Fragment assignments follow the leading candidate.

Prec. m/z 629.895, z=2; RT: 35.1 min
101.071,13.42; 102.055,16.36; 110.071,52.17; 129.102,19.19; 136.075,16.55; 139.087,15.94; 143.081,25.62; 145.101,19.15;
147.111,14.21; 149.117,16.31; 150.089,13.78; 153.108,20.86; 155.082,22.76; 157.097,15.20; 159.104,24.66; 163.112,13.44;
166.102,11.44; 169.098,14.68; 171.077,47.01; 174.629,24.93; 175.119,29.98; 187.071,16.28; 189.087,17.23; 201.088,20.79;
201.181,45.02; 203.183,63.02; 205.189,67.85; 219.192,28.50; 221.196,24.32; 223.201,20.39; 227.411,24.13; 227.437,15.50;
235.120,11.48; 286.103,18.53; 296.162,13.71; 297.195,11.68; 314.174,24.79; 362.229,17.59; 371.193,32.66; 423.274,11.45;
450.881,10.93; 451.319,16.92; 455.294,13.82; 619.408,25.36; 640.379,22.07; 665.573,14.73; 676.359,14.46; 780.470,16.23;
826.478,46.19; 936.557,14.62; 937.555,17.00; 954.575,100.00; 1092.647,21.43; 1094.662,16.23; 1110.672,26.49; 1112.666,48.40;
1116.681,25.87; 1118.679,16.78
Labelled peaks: 201.088 b2 | 296.162 b3-H2O | 314.174 b3 | 371.193 b4 | 451.319 y1 | 619.408 y3 | 640.379 b6
Top hit: [+42.0106]-ASLGLRPAK[+304.2054] [high, 90%]
PTMs: acetylation on the N-terminus and an iTRAQ 8-plex tag on K9
Molecular formula: C49[13C]7H99N16[15N]O15
Calculated mass: 1257.7712 Da
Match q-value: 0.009
Source protein: Ras-related protein Rap-2a-like (LOC108638534, A0A452E1X5)
Residues: 2-10
Taxon: Capra hircus
Order taken from the database: A1-S2, L5-R6, P7-A8

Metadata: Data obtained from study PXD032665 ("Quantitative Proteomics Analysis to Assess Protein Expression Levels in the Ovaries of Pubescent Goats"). Taxon: Capra hircus. Sample conditions: strain: Anhui white goat; material: ovary; itraq mix: prepubertal and pubertal ovaries. Protease for the digest: trypsin. Instrument: Q Exactive HF.